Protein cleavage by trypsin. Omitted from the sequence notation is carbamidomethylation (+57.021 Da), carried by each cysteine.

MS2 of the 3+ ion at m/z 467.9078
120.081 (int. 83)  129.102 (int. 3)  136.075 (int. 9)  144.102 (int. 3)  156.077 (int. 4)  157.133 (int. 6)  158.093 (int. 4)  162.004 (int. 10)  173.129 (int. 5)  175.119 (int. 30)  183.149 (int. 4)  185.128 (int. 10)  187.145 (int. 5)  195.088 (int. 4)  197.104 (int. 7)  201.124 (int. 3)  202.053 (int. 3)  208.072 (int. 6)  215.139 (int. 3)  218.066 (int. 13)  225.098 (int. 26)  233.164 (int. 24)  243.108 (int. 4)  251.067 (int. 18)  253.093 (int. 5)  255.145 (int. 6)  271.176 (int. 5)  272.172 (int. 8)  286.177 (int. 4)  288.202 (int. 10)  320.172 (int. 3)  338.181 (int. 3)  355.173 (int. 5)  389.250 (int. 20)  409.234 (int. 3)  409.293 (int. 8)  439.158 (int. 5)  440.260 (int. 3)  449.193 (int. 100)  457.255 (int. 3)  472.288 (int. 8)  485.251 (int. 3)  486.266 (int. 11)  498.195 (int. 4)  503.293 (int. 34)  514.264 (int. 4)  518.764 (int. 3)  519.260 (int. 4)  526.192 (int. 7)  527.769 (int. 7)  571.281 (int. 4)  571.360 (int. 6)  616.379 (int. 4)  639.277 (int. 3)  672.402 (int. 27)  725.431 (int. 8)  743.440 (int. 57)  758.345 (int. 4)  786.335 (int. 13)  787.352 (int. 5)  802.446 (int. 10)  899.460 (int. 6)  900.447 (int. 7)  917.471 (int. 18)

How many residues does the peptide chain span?
Number of residues: 12.

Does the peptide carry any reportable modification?
Yes, the following: deamidation on N5.

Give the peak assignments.
120.081  imm. F
158.093  y1-17
173.129  int(LS-28)
175.119  y1
187.145  int(TI-28)
197.104  int(SH-28)
201.124  int(LS)
215.139  int(TI)
225.098  int(SH)
233.164  a2
253.093  int(HN[Deamidated])
271.176  y2-17
288.202  y2
320.172  int(LSH-18)
338.181  int(LSH)
389.250  y3
439.158  int(HN[Deamidated]GE)
457.255  a4
485.251  b4
486.266  y4-17
503.293  y4
518.764  y9-18(2+)
519.260  y9-17(2+)
527.769  y9(2+)
571.281  y10(2+)
616.379  y5
758.345  a7
786.335  b7
802.446  y7
899.460  y8-18
900.447  y8-17
917.471  y8

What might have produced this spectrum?
FLSHN[Deamidated]GEINTIR 99%

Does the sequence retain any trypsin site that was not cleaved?
No missed sites.

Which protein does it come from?
Glutamate synthase [NADPH] large chain (GCM10007049_12520, A0A918PU68, Echinicola pacifica), residues 244 to 255 (not unique: other genes encoding it, 1).